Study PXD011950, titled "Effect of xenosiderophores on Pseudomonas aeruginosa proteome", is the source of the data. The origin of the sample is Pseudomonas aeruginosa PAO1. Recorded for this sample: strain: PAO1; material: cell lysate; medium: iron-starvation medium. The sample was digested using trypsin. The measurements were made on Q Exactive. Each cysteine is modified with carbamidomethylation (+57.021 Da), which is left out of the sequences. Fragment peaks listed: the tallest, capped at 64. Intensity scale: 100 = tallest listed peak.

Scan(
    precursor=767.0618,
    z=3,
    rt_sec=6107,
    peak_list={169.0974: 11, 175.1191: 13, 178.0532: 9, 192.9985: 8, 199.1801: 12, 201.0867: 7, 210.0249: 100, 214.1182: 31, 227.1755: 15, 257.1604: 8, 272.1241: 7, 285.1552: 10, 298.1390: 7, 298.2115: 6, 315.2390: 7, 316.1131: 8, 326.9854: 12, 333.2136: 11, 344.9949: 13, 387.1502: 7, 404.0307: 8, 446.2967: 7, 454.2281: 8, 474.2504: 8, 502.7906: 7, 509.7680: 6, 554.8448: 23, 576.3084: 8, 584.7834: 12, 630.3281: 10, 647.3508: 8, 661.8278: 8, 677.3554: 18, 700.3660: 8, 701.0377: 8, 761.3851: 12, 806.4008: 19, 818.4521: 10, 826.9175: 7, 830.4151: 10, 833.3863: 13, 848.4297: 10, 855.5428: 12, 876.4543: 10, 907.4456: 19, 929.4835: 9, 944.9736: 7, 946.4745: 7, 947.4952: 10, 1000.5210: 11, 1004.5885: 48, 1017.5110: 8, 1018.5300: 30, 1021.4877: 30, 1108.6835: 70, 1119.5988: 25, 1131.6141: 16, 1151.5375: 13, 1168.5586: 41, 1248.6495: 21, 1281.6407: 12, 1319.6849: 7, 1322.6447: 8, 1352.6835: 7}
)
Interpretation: EAPLHVSNVAIFNTETSKADR [99%]
Calculated monoisotopic mass: 2298.1604 Da | Error: +1.4 ppm | Intensity explained: 41% | Bond coverage: 15 of 20 | From protein: Large ribosomal subunit protein uL24 (rplX, Q9HWE6) | Location: 61-81 | Measured neutral mass: 2298.164 Da
Fragment annotation: 175.1191: y1 | 576.3084: y5 | 677.3554: y6 | 806.4008: y7 | 907.4456: y8 | 454.2281: y8++ | 1021.4877: y9 | 1168.5586: y10 | 584.7834: y10++ | 1281.6407: y11 | 1352.6835: y12 | 826.9175: y15++ | 876.4543: y16++ | 944.9736: y17++ | 700.3660: y19+++ | 201.0867: b2 | 298.1390: b3 | 647.3508: b6 | 848.4297: b8 | 947.4952: b9 | 474.2504: b9++ | 1018.5300: b10 | 509.7680: b10++ | 1131.6141: b11 | 1151.5375: y10-NH3 | 830.4151: b8-H2O | 929.4835: b9-H2O | 1000.5210: b10-H2O | 761.3851: prec-NH3+++ | 285.1552: NVA internal